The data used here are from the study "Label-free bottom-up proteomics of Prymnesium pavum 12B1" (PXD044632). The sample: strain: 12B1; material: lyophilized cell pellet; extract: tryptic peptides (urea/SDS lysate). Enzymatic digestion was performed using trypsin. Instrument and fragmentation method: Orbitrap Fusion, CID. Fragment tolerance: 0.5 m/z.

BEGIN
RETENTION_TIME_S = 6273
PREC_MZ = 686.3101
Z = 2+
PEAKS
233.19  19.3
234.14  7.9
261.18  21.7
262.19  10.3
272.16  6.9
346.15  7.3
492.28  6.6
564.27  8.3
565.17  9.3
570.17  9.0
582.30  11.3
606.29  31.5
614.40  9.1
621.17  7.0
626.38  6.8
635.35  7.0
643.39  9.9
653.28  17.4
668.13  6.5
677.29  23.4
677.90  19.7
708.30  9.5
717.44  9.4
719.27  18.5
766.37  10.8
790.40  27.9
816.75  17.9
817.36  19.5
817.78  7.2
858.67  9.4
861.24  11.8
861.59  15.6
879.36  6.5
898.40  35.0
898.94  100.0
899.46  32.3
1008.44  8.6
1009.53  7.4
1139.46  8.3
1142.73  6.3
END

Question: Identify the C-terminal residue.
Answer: R = arginine.

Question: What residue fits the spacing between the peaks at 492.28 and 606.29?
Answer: The interval measures 114.01 and matches asparagine (N), residue mass 114.04.

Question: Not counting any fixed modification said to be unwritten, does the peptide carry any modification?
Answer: No, there is none to report.

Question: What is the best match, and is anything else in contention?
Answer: MTMFAAINDAMR
Confidence in the match: 99%

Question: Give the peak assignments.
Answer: 233.19 b2, 346.15 b3-18, 492.28 y4, 564.27 b5-18, 582.30 b5, 606.29 y5, 635.35 b6-18, 653.28 b6, 677.29 precursor-18^2, 719.27 y6, 766.37 b7, 790.40 y7, 861.59 y8, 1008.44 y9, 1139.46 y10

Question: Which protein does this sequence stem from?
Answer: 3-methyl-2-oxobutanoate dehydrogenase (2-methylpropanoyl-transferring) (AB1Y20_023731, A0AB34JGP8), residues 29 to 40.

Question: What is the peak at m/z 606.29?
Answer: The signal at m/z 606.29 corresponds to y5, namely the last 5 residues (NDAMR), charge 1+.